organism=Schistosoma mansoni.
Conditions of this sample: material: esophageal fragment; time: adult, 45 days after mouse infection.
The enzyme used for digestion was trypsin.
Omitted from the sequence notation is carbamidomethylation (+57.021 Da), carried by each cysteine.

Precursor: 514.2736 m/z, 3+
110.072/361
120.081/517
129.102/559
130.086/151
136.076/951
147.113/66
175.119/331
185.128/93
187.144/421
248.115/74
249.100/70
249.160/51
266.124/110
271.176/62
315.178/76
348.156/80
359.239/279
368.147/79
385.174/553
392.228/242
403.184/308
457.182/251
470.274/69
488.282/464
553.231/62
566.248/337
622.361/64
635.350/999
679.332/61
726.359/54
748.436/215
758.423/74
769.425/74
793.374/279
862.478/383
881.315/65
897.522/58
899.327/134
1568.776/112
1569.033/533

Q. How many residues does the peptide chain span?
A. It contains 12 residues.

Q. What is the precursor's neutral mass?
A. Taking the proton mass 1.00728 off the m/z and then multiplying by 3 gives 1539.799 Da.

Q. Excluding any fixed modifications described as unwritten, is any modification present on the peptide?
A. Negative.

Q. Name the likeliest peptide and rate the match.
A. HQHYLNIFEALR
Match probability: 99%

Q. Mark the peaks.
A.
110.072,imm. H
120.081,imm. F
136.076,imm. Y
175.119,y1
185.128,int(AL)
248.115,b2-H2O
249.100,b2-NH3
266.124,b2
271.176,y2-NH3
348.156,int(FEA)
359.239,y3
385.174,b3-H2O
403.184,b3
470.274,y4-H2O
488.282,y4
566.248,b4
635.350,y5
679.332,b5
748.436,y6
793.374,b6
862.478,y7